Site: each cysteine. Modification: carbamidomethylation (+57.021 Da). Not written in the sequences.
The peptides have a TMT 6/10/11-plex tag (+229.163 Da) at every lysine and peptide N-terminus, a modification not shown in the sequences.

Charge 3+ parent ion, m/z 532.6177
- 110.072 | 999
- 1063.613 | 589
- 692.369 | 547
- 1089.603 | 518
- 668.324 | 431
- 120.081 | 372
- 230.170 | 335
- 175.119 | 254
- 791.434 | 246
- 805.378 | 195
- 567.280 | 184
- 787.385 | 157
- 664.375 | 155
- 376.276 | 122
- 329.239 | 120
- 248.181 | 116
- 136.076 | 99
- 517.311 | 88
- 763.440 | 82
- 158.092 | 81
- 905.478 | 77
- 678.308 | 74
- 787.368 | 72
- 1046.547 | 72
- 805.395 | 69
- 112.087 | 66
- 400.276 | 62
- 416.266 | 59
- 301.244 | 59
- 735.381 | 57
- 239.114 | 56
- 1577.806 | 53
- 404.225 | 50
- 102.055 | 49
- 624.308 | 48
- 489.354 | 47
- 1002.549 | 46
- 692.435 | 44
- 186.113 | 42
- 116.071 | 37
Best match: VSEFVHTYTQR 99%
Modified residues: only the fixed ones
Calculated mass: 1594.8306 Da
Intensity explained: 63%
Bond coverage: 8 of 10
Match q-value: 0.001
Species: Staphylococcus aureus
Precursor neutral mass: 1594.831 Da
Residues the ladder does not order: E3-F4, T9-Q10
Marked peaks: y1 = 175.119 | y3 = 404.225 | y4 = 567.280 | y5 = 668.324 | y6 = 805.395 | b1 = 329.239 | b2 = 416.266 | b4 = 692.369 | b5 = 791.434 | y1-NH3 = 158.092 | y6-H2O = 787.385 | a1 = 301.244 | a3 = 517.311 | HT internal = 239.114 | Imm-E = 102.055 | Imm-H = 110.072 | Imm-R-NH3 = 112.087 | Imm-F = 120.081 | Imm-Y = 136.076 | intact tag = 230.170

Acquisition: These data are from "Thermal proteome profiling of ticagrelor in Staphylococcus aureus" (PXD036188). Species sampled: Staphylococcus aureus. The sample: tmt mix: ticagrelor doses and temperatures (2D thermal proteome profiling). Digestion enzyme: trypsin. Acquisition instrument: Q Exactive.